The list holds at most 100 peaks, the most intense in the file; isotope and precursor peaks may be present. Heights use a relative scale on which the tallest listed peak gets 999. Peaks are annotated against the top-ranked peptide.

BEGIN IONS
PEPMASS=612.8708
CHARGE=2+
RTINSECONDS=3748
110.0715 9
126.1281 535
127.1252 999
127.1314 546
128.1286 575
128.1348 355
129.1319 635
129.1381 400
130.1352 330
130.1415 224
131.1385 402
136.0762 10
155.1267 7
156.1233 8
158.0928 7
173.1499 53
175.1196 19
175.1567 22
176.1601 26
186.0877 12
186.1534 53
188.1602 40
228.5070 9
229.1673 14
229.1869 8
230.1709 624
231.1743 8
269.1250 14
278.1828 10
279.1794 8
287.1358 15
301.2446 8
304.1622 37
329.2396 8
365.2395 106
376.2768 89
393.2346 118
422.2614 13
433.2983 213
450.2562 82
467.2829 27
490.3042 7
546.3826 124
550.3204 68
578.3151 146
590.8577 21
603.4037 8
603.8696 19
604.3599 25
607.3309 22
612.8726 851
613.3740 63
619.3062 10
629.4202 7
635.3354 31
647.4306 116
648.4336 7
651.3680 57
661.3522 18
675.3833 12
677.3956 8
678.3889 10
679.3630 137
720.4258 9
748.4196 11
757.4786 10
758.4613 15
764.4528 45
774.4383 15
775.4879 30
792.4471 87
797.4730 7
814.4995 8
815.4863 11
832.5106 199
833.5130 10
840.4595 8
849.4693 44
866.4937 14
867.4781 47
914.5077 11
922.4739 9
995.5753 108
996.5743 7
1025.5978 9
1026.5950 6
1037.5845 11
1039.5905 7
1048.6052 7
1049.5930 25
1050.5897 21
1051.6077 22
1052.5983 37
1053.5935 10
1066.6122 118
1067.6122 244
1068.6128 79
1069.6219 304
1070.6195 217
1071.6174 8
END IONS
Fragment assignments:
m/z 376.2768: y1
m/z 433.2983: y2
m/z 546.3826: y3
m/z 647.4306: y4
m/z 775.4879: y5
m/z 832.5106: y6
m/z 393.2346: b1
m/z 450.2562: b2
m/z 578.3151: b3
m/z 679.3630: b4
m/z 792.4471: b5
m/z 849.4693: b6
m/z 629.4202: y4-H2O
m/z 757.4786: y5-H2O
m/z 758.4613: y5-NH3
m/z 814.4995: y6-H2O
m/z 815.4863: y6-NH3
m/z 661.3522: b4-H2O
m/z 774.4383: b5-H2O
m/z 365.2395: a1
m/z 422.2614: a2
m/z 550.3204: a3
m/z 651.3680: a4
m/z 764.4528: a5
m/z 603.8696: precursor-H2O(2+)
m/z 604.3599: precursor-NH3(2+)
m/z 612.8726: precursor(2+)
m/z 158.0928: internal-GQ-CO
m/z 186.0877: internal-GQ
m/z 269.1250: internal-GQT-H2O
m/z 287.1358: internal-GQT
m/z 136.0762: imm Y
m/z 230.1709: intact tag
m/z 126.1281: tag reporter
m/z 127.1252: tag reporter
m/z 127.1314: tag reporter
m/z 128.1286: tag reporter
m/z 128.1348: tag reporter
m/z 129.1319: tag reporter
m/z 129.1381: tag reporter
m/z 130.1352: tag reporter
m/z 130.1415: tag reporter
m/z 131.1385: tag reporter
m/z 231.1743: intact tag 13C
m/z 613.3740: precursor(2+) 13C
m/z 648.4336: y4 13C
m/z 833.5130: y6 13C
Leading candidate: [TMT6plex]-YGQTLGK[TMT6plex], probability 0.99
Molecular formula: C50[13C]8H95N11[15N]2O15
Monoisotopic mass: 1223.7280 Da
Mass error: -0.8 ppm
Intensity explained: 82%
From protein: Small ribosomal subunit protein eS8A (RPS8A, P0CX39)
Protein's organism: Saccharomyces cerevisiae
Neutral mass: 1223.727 Da
Cleavage: one end was not made by the enzyme
Order not shown by the fragments: none

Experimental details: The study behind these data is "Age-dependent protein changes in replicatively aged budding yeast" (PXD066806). Sample: Saccharomyces cerevisiae. Experimental condition: strain: BY4743 (diploid); material: isolated nuclei. enzyme=trypsin. Recorded on Q Exactive.